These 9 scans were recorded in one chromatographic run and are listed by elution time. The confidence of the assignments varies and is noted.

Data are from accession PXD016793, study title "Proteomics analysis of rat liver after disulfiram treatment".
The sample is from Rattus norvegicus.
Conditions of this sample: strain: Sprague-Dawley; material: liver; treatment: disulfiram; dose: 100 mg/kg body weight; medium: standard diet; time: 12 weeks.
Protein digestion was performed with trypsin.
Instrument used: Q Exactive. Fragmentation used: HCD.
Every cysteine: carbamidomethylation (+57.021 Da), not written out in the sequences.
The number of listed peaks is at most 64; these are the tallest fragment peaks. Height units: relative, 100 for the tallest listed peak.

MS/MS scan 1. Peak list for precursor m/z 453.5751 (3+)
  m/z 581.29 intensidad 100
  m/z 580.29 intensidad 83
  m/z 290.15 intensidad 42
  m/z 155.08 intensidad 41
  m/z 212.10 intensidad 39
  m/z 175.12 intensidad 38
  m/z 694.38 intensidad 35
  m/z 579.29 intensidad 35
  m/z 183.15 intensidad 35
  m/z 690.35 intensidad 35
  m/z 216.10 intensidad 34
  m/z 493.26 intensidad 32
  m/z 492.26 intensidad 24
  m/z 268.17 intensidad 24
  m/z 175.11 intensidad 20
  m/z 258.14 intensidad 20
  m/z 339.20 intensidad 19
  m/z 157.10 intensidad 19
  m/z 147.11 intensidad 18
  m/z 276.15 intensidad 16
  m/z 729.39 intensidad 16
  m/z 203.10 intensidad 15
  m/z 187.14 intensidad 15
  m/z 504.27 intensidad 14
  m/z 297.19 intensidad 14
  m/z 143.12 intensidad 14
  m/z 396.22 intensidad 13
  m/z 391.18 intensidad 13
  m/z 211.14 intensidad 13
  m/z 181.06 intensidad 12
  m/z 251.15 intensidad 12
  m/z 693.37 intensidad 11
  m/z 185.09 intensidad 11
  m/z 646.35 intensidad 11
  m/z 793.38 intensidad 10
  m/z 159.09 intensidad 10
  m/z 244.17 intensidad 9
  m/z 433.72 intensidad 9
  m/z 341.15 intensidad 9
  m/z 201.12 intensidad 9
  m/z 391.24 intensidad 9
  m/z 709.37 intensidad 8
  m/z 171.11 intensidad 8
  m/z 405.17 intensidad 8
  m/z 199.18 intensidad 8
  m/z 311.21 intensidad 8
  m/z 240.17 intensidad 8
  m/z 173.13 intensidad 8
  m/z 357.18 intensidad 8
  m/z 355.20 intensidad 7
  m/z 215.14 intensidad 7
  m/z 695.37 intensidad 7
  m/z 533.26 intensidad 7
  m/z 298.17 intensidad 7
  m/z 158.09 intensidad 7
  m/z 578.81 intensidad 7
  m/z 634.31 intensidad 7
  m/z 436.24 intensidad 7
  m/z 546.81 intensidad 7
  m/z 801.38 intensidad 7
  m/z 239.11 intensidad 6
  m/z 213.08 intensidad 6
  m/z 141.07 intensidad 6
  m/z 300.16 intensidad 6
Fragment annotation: 158.09 y1-NH3, 175.11 a2, 175.12 y1, 185.09 b2-H2O, 203.10 b2, 290.15 y2, 298.17 b3-H2O, 405.17 y3, 533.26 y4, 546.81 y9-CH4SO++, 578.81 y9++, 646.35 y5, 729.39 y6-CH4SO, 793.38 y6
Plausible peptides:
* TTLLHM(+15.99)LKDDR (prob. 99%)
Mods: oxidation on M6 | Chemical formula: C57H99N17O19S | Theoretical neutral mass: 1357.7024 Da | Mass error: +0.8 ppm | Share of listed intensity explained: 18% | Neutral mass: 1357.703 Da

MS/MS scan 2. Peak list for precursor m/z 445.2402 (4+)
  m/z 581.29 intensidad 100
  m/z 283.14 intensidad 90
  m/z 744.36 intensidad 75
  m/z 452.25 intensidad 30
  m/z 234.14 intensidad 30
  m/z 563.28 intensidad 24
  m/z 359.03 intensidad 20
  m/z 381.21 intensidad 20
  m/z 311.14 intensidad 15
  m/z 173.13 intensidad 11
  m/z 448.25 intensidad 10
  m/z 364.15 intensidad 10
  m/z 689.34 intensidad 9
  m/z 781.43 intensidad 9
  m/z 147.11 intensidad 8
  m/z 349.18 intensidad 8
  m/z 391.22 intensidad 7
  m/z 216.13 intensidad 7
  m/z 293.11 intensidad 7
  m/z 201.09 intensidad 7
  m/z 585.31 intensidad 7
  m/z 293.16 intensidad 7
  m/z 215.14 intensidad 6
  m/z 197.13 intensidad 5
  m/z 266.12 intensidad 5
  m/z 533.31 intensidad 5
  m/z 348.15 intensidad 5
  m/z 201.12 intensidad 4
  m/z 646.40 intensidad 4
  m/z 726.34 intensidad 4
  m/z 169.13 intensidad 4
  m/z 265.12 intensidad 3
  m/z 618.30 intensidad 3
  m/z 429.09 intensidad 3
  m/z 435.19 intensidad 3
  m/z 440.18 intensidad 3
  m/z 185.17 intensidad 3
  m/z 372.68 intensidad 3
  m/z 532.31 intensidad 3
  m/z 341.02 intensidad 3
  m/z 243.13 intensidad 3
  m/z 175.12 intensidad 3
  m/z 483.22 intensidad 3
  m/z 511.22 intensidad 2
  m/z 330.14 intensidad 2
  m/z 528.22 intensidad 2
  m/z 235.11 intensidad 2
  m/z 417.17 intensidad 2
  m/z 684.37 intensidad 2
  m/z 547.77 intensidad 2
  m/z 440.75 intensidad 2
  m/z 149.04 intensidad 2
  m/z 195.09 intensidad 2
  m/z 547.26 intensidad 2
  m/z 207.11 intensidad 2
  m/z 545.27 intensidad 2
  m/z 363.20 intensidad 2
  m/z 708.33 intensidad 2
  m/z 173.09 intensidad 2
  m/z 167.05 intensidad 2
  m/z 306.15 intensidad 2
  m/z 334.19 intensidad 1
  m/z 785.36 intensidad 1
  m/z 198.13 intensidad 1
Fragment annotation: 175.12 y1, 266.12 b3, 293.16 y5++, 349.18 y3, 391.22 y7++, 440.75 y8++, 448.25 y4, 528.22 b5, 585.31 y5, 684.37 y6, 781.43 y7, 785.36 b7
Plausible peptides:
* AGHFDKEIVPVHVSSR (prob. 90%)
Mods: none | Chemical formula: C79H124N24O23 | Theoretical neutral mass: 1776.9271 Da | Mass error: +2.6 ppm | Share of listed intensity explained: 10% | Neutral mass: 1776.932 Da
Another precursor seems to contribute: FYEAFSK, charge 2, m/z 446.22; its peaks: 147.11 y1, 234.14 y2, 311.14 b2, 381.21 y3, 440.18 b3, 452.25 y4, 511.22 b4, 581.29 y5, 744.36 y6

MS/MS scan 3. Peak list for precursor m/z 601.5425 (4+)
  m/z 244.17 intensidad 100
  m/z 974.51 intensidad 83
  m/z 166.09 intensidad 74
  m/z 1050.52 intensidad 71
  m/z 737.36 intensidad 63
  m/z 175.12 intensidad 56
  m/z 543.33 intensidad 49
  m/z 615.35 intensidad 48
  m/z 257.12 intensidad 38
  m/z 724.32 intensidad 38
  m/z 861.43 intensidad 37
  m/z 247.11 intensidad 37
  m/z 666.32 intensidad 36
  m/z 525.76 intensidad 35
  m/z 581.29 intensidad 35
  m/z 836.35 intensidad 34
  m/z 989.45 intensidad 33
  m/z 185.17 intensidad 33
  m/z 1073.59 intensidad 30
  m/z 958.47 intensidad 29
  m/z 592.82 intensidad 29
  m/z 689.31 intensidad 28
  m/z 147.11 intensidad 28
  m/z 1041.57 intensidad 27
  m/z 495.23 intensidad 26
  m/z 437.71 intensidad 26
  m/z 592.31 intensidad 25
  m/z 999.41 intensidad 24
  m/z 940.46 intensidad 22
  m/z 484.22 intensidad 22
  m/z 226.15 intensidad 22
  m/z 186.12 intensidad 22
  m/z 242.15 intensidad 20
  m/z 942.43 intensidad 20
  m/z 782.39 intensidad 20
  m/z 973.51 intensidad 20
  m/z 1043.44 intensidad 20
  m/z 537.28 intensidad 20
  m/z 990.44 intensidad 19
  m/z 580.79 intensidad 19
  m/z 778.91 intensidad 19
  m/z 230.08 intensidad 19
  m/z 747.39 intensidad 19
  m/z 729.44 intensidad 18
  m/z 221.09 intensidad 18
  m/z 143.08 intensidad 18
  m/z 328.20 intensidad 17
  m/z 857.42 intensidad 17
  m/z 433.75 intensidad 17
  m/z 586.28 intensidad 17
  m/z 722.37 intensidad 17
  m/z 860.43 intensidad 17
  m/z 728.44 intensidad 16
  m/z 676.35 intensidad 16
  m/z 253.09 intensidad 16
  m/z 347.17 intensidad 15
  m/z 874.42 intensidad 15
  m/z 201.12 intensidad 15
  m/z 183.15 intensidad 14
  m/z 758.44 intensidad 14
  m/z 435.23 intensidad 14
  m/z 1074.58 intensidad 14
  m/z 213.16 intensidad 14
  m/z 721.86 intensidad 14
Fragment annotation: 175.12 y1, 186.12 b2, 435.23 y3, 525.76 y9++, 580.79 y10-H2O++, 689.31 b7, 836.35 b8, 999.41 b9, 1050.52 y9
Plausible peptides:
* KGGETSEM(+15.99)YLIQPDTSSKPYR (prob. 90%)
Mods: oxidation on M8 | Chemical formula: C103H163N27O37S | Theoretical neutral mass: 2402.1424 Da | Mass error: -0.6 ppm | Share of listed intensity explained: 17% | Neutral mass: 2402.141 Da

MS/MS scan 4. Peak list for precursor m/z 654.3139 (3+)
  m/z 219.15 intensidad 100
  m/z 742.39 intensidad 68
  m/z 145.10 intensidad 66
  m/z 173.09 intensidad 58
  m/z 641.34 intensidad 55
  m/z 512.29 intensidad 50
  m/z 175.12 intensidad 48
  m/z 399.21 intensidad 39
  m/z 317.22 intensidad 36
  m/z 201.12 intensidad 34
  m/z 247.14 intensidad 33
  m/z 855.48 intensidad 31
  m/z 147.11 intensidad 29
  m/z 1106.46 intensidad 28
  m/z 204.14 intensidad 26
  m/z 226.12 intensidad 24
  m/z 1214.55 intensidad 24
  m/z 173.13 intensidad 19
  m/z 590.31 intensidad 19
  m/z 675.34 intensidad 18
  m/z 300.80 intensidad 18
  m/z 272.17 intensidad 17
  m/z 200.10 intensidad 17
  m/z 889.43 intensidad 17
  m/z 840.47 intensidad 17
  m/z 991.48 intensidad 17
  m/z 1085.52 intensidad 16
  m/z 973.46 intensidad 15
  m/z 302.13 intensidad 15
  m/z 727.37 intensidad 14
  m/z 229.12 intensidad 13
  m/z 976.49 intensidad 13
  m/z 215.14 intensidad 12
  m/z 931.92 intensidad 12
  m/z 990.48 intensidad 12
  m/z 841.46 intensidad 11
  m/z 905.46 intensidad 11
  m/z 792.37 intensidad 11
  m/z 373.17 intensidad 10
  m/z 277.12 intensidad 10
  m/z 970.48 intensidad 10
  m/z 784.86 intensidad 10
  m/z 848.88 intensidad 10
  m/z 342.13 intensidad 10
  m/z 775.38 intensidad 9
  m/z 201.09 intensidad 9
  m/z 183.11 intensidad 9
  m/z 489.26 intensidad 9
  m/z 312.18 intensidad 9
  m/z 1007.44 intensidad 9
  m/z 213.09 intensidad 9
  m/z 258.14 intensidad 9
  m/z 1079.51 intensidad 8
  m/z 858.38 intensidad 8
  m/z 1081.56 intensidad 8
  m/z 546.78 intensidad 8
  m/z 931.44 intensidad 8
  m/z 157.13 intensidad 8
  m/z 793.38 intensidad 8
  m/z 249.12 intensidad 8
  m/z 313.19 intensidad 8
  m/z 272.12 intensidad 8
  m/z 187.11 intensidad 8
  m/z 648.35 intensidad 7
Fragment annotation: 173.13 int. LS-CO, 175.12 y1, 183.11 int. LS-H2O, 201.12 int. LS, 215.14 int. LT, 219.15 a2, 229.12 int. DL, 247.14 b2, 249.12 int. FE-CO, 258.14 int. KE, 277.12 int. FE, 312.18 y2, 373.17 int. KED, 399.21 y3, 512.29 y4, 641.34 y5, 742.39 y6, 784.86 y13-NH3++, 793.38 y13++, 848.88 y14-H2O++, 855.48 y7, 931.44 y15++, 970.48 y8, 1085.52 y9, 1106.46 b9, 1214.55 y10
Plausible peptides:
* VFEENKEDDLTELSHR (prob. 99%)
Mods: none | Chemical formula: C83H129N23O32 | Theoretical neutral mass: 1959.9174 Da | Mass error: +1.3 ppm | Share of listed intensity explained: 52% | Neutral mass: 1959.920 Da

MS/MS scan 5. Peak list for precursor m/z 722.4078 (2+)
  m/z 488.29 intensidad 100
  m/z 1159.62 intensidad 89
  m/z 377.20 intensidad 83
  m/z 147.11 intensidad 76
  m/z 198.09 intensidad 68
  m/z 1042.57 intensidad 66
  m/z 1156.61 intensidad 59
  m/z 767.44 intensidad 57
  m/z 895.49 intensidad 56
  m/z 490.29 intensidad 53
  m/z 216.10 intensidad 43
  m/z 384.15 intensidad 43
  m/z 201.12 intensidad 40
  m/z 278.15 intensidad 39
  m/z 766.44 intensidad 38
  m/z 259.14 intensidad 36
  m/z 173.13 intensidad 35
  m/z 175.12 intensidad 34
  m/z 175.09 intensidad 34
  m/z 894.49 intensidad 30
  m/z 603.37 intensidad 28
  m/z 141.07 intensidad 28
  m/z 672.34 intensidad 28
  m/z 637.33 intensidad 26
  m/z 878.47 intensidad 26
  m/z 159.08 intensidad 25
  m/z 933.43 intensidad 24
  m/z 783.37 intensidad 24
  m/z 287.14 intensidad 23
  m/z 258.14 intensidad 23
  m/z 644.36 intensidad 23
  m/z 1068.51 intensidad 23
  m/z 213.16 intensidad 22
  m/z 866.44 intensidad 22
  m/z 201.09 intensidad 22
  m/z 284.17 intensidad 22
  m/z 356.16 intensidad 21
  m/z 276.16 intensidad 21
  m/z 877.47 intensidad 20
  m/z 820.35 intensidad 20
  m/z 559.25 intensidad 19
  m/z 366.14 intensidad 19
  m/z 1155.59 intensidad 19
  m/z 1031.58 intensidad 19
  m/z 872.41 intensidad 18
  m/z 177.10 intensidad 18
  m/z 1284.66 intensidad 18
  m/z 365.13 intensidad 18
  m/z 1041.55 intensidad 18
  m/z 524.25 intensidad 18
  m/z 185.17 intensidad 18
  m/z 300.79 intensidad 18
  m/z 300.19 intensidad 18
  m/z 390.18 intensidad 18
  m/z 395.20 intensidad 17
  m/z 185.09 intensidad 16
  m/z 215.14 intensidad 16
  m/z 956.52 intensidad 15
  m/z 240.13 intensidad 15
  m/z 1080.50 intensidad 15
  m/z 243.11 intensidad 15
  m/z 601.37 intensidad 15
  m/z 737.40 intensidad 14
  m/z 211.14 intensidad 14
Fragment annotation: 147.11 y1, 278.15 y2, 488.29 y4, 601.37 y5, 644.36 y11++, 956.52 b9, 1159.62 y10
Plausible peptides:
* GVKPSCTIIPLMK (prob. 99%)
Mods: only the fixed ones | Chemical formula: C64H114N16O17S2 | Theoretical neutral mass: 1442.7989 Da | Mass error: +1.5 ppm | Share of listed intensity explained: 18% | Neutral mass: 1442.801 Da
Another precursor seems to contribute: GFCFLEYEDHK, charge 2, m/z 722.81; its peaks: 284.17 y2, 365.13 b3, 820.35 y6, 933.43 y7, 1080.50 y8

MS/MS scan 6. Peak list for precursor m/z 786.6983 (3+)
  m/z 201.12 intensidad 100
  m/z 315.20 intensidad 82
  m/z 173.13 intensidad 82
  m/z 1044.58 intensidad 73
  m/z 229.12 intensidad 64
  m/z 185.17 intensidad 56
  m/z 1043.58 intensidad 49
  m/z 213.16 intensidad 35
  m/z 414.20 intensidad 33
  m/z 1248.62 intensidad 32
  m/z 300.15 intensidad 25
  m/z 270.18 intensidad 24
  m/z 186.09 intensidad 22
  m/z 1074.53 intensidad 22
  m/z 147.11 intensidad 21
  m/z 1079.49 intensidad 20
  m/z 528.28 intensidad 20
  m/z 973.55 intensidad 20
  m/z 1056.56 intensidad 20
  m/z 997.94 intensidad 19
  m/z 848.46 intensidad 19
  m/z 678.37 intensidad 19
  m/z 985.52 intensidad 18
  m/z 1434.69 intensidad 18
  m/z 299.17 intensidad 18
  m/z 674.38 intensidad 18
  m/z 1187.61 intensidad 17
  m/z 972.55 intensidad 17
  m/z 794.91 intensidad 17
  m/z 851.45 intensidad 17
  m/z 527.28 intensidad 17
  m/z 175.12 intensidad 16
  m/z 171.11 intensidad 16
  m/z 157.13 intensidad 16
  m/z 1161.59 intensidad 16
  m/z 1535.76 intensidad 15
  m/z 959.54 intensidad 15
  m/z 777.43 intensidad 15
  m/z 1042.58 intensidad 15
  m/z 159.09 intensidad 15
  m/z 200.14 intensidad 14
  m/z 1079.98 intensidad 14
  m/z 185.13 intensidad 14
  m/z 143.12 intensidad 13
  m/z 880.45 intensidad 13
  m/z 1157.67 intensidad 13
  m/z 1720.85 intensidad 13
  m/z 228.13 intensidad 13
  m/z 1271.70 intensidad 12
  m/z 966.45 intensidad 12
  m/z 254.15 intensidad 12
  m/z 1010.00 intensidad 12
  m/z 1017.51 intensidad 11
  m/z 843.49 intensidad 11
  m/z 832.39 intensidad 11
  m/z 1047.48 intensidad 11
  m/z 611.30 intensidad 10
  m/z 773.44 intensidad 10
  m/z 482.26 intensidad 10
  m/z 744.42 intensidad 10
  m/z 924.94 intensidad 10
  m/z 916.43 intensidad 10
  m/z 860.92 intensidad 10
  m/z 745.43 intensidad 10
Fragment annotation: 173.13 a2, 175.12 y1, 201.12 b2, 777.43 y7, 832.39 y15++, 848.46 y8, 985.52 y9, 997.94 y19++, 1047.48 y20-CH4SO++, 1056.56 y10, 1079.49 y20++, 1187.61 y11
Plausible peptides:
* TVYGGGCSEM(+15.99)LMAHAVTMLASR (prob. 80%)
* TVYGGGCSEMLM(+15.99)AHAVTMLASR (prob. 5%)
Too few site-determining ions to place the modification firmly.
Neutral mass: 2357.073 Da
Another precursor seems to contribute: LVEGLQGQTWSSDWVEELRK, charge 3, m/z 787.40; its peaks: 147.11 y1, 213.16 b2, 674.38 y5, 959.54 y7, 1161.59 y9, 1248.62 y10, 1434.69 y11

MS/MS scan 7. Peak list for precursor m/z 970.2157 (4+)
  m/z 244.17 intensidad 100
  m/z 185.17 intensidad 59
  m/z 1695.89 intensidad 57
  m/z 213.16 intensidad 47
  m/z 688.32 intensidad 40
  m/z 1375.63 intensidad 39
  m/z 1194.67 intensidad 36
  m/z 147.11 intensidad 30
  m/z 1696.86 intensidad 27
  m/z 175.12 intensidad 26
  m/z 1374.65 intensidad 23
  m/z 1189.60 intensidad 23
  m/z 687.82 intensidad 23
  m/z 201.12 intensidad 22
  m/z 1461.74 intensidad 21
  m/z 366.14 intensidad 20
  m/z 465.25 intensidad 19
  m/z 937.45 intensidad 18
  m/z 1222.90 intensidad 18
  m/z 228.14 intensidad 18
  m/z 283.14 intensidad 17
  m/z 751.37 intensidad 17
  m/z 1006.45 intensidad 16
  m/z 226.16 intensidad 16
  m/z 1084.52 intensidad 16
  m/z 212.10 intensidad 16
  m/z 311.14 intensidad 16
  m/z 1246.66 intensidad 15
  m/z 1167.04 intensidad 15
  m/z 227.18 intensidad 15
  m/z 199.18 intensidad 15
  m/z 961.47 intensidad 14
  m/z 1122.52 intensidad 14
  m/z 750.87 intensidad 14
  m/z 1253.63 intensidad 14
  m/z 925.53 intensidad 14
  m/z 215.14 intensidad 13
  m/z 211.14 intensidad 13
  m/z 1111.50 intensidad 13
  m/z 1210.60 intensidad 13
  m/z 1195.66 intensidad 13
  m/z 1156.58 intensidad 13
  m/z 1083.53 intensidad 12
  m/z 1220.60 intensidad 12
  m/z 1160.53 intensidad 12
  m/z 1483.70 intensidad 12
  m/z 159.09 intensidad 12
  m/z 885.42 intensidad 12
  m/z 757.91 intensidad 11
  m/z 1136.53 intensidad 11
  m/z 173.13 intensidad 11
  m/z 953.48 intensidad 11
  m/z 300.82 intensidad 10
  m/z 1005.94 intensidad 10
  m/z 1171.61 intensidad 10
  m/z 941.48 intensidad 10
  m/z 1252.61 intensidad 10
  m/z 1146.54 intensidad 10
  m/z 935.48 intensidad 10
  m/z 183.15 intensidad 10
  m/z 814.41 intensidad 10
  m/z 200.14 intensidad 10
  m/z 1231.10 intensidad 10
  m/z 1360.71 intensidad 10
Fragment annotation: 147.11 y1, 185.17 a2, 213.16 b2, 465.25 y4, 687.82 y12++, 1252.61 b22++, 1374.65 y12
Plausible peptides:
* VLTSLTSVLHDSKEFPNPEM(+15.99)FDPGHFLDENGNFK (prob. 60%)
Neutral mass: 3876.834 Da

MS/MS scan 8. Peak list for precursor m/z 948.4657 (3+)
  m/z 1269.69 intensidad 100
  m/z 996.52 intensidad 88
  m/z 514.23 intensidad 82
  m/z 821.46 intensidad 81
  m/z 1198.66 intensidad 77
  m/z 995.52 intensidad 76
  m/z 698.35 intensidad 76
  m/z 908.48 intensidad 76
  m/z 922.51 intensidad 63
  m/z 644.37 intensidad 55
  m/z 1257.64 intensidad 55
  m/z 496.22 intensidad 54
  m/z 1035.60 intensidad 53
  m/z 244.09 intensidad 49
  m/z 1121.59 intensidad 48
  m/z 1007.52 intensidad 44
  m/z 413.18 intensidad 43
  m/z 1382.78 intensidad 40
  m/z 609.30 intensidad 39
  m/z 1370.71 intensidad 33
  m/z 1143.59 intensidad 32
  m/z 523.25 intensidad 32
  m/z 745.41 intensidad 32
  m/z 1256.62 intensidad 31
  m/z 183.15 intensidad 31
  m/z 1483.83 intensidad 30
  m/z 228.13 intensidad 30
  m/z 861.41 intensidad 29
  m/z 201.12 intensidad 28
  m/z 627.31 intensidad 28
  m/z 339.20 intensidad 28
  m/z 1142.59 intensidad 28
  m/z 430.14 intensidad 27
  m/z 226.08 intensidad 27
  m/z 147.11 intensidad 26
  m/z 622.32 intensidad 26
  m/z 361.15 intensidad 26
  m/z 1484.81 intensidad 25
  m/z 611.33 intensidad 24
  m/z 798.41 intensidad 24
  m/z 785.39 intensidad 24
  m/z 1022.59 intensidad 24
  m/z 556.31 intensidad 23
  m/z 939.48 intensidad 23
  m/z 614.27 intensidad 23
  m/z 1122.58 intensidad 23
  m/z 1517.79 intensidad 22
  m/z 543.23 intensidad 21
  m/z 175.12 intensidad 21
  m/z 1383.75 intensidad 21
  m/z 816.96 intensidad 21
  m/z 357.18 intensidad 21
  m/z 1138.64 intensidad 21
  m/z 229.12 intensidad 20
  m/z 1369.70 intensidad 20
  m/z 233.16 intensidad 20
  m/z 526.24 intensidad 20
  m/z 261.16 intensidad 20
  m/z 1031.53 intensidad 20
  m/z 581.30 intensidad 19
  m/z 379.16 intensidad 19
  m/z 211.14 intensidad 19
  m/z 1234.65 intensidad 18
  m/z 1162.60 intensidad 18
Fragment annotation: 147.11 y1, 226.08 b2-H2O, 244.09 b2, 357.18 b3, 644.37 y6, 745.41 y7, 908.48 y8, 1121.59 y10, 1234.65 y11
Plausible peptides:
* ENIPLQFSEDCLYLNVYTPADLTK (prob. 90%)
Mods: only the fixed ones | Chemical formula: C128H195N29O42S | Theoretical neutral mass: 2842.3735 Da | Mass error: +0.6 ppm | Share of listed intensity explained: 15% | Neutral mass: 2842.375 Da

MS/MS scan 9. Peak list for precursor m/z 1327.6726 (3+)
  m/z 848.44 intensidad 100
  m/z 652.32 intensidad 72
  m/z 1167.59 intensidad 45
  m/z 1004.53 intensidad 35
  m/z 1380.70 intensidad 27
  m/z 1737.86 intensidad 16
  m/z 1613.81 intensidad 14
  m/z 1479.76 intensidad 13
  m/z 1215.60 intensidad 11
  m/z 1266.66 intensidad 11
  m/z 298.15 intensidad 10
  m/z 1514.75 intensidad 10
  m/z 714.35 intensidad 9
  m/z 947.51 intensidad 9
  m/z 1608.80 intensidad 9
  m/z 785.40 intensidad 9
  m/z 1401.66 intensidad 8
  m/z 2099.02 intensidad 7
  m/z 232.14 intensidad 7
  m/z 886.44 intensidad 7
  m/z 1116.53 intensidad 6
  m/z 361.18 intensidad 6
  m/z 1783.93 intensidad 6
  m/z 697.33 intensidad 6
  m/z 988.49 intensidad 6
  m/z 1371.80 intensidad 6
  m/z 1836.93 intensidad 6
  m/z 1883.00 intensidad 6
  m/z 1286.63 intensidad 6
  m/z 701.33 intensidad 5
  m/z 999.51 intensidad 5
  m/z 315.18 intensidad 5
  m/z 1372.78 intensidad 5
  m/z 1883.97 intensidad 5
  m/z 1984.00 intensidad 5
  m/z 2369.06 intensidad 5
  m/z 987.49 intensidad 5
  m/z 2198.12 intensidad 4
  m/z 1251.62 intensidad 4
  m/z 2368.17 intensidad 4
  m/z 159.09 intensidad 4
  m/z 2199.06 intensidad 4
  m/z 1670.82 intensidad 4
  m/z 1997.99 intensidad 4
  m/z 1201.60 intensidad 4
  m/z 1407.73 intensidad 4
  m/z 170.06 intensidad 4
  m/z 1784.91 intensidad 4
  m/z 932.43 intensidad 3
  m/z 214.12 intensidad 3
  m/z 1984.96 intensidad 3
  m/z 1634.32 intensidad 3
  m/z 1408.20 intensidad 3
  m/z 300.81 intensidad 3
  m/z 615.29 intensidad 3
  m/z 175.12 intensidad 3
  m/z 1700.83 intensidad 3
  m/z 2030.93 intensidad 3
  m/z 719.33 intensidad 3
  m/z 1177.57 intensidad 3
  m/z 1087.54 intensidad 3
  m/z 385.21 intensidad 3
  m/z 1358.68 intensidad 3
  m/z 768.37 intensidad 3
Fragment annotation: 159.09 imm(W), 175.12 y1, 214.12 int. NV, 232.14 y2, 298.15 b2-NH3, 315.18 b2, 361.18 y3, 385.21 int. DIVG, 615.29 b5, 652.32 y6, 697.33 b6-NH3, 701.33 b13++, 714.35 b6, 768.37 b7-NH3, 785.40 b7, 848.44 y8, 886.44 b8, 947.51 y9, 987.49 b9, 999.51 b19++, 1004.53 y10, 1116.53 b10, 1167.59 y11, 1215.60 b11, 1251.62 b23++, 1266.66 y12, 1286.63 b12, 1380.70 y13, 1401.66 b13, 1407.73 b26++, 1479.76 y14, 1514.75 b14, 1608.80 y15, 1613.81 b15, 1634.32 y31++, 1670.82 b16, 1737.86 y16, 1783.93 b17, 1836.93 y17, 1883.00 b18, 1984.00 y18, 1997.99 b19, 2099.02 y19, 2368.17 y22
Plausible peptides:
* WKGENVATTEVADIVGLVDFVEEVNVYGVPVPGHEGR (prob. 99%)
Mods: none | Chemical formula: C179H274N46O57 | Theoretical neutral mass: 3979.9956 Da | Mass error: +0.1 ppm | Share of listed intensity explained: 88% | Neutral mass: 3979.996 Da